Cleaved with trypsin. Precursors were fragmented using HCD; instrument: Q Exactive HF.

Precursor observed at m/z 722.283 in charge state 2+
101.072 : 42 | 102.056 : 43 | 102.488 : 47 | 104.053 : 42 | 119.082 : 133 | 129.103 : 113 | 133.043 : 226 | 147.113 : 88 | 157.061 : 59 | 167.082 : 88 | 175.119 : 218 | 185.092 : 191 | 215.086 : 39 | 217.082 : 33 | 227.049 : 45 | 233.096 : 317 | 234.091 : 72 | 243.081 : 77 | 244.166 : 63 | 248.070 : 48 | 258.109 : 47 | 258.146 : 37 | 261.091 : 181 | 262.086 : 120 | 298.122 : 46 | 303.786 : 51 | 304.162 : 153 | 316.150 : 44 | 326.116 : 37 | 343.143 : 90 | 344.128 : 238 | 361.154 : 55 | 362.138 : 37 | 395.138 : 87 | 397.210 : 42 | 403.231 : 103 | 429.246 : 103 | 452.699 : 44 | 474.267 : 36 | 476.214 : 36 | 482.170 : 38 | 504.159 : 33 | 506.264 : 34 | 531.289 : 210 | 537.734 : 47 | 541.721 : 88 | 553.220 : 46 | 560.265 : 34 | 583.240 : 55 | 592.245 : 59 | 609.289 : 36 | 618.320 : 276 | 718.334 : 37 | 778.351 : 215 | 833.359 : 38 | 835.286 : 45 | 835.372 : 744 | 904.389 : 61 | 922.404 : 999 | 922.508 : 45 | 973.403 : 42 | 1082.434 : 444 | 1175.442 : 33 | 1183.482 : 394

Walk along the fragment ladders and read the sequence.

The precursor ion (m/z 722.283, charge 2+) has a neutral mass of 1442.551 Da.

y ions in order from the C-terminus, measured from water plus a proton (19.018):
y1 175.119: +156.101 = R
y2 304.162: +129.043 = E
y3 403.231: +99.069 = V
y4 474.267: +71.036 = A
y5 531.289: +57.022 = G
y6 618.320: +87.031 = S
y7 778.351: +160.031 = C(+57.02)
y8 835.372: +57.021 = G
y9 922.404: +87.032 = S
y10 1082.434: +160.030 = C(+57.02)
y11 1183.482: +101.048 = T
Delta (MH+ - last y): 260.08 = a gap, perhaps E + M

Reading the b ions from the N-terminus, with a proton (1.007) as the start:
b2 261.091: +260.084 = a gap, perhaps E + M
b3 362.138: +101.047 = T

From these steps alone: <gap 260.084>TC(+57.02)SGC(+57.02)SGAVER.

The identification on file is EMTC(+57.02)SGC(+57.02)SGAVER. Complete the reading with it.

260.084: EM, 260.083 by calculation
The whole peptide comes to 1442.559 Da, against 1442.551 measured.

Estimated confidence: 0.90
Assigned peaks:
175.119 → y1
304.162 → y2
403.231 → y3
474.267 → y4
531.289 → y5
618.320 → y6
778.351 → y7
835.372 → y8
922.404 → y9
1082.434 → y10
541.721 → y10^2
1183.482 → y11
592.245 → y11^2
261.091 → b2
362.138 → b3
904.389 → y9-H2O
452.699 → y9-H2O^2
583.240 → y11-H2O^2
243.081 → b2-H2O
344.128 → b3-H2O
504.159 → b4-H2O
102.056 → a1
233.096 → a2
234.091 → TC(+57.02)-CO internal
248.070 → C(+57.02)S internal
262.086 → TC(+57.02) internal
104.053 → imm M
133.043 → imm C(cam)